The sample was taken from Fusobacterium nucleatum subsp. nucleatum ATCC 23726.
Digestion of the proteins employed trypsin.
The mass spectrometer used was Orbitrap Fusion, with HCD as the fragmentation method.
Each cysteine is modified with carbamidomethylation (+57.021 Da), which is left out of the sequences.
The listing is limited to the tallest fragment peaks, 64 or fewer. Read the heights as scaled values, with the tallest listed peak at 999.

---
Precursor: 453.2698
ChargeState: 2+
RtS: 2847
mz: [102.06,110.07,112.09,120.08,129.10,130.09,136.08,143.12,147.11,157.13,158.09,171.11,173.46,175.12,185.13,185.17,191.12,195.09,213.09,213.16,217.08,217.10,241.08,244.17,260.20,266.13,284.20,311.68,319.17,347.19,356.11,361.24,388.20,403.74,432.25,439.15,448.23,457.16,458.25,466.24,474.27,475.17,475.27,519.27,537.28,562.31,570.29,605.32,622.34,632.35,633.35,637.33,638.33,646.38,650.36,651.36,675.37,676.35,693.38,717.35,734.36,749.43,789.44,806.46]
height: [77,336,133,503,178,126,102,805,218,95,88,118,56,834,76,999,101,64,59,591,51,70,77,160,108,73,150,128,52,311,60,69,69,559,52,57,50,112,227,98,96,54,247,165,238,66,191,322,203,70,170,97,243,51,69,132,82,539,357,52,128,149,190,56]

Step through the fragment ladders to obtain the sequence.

Precursor at m/z 453.2698 and 2+, hence neutral mass 904.525 Da.

Reading the y ions from the C-terminus, with water plus a proton (19.018) as the start:
y1 175.12: +156.10 = R
y 475.27: +300.15 = a gap (residues unknown)
y 622.34: +147.07 = F
y 693.38: +71.04 = A
y 806.46: +113.08 = L/I
Between the last y ion and the whole peptide (MH+): 99.07 = V

Beginning at a proton (1.007), read the b ions from the N-terminus:
b2 213.16: +212.15 = a gap, perhaps L/I + V
b3 284.20: +71.04 = A

Combined: VLAF[300.15]R. These steps give only the mass of each gap. Each L may be isoleucine.

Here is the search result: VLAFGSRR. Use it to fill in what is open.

The gap of 300.15 is GSR, calculated 300.155.
Calculated mass 904.524 Da; observed 904.525 Da.

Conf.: 0.98
Fragment assignments:
immonium R-NH3 112.09
immonium F 120.08
int. LA-CO 157.13
y(1)-NH3 158.09
y(1) 175.12
int. LA 185.13
a(2) 185.17
b(2) 213.16
b(3) 284.20
y(5)++ 311.68
y(6)++ 347.19
y(7)++ 403.74
int. FGSR 448.23
y(4)-NH3 458.25
y(4) 475.27
y(5)-NH3 605.32
y(5) 622.34
y(6)-H2O 675.37
y(6)-NH3 676.35
y(6) 693.38
y(7)-NH3 789.44
y(7) 806.46